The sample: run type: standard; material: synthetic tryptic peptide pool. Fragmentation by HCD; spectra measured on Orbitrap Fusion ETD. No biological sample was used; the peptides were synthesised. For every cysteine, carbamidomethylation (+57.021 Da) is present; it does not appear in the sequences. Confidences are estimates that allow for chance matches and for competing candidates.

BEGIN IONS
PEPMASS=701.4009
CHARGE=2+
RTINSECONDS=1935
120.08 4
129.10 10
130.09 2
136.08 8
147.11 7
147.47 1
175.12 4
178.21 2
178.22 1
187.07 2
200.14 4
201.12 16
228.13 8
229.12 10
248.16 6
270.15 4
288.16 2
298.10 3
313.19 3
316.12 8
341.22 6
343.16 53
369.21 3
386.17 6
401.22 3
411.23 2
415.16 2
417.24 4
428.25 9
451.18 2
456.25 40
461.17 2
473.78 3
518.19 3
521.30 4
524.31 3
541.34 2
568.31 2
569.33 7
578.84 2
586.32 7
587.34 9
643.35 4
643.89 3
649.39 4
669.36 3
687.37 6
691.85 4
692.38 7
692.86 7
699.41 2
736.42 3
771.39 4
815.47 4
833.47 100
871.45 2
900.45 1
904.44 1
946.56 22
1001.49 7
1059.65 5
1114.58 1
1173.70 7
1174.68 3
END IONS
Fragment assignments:
m/z 147.11: y1
m/z 248.16: y2
m/z 521.30: y5
m/z 649.39: y6
m/z 736.42: y7
m/z 833.47: y8
m/z 417.24: y8²⁺
m/z 946.56: y9
m/z 473.78: y9²⁺
m/z 1059.65: y10
m/z 1173.70: y11
m/z 587.34: y11²⁺
m/z 643.89: y12²⁺
m/z 229.12: b2
m/z 343.16: b3
m/z 456.25: b4
m/z 569.33: b5
m/z 129.10: y1-H2O
m/z 130.09: y1-NH3
m/z 815.47: y8-H2O
m/z 578.84: y11-NH3²⁺
m/z 201.12: a2
m/z 428.25: a4
m/z 541.34: a5
m/z 200.14: internal-IN-CO
m/z 228.13: internal-IN
m/z 270.15: internal-SVT-H2O
m/z 288.16: internal-SVT
m/z 313.19: internal-PSK
m/z 341.22: internal-INL
m/z 586.32: internal-PSKSSV
Leading candidate: DINLLPSKSSVTK (confidence 99%)
Formula: C61H108N16O21; Monoisotopic mass: 1400.7875 Da; Error: -0.2 ppm; Bond coverage: 10 of 12; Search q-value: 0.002; Measured neutral mass: 1400.787 Da; Cleavage: one end was not made by the enzyme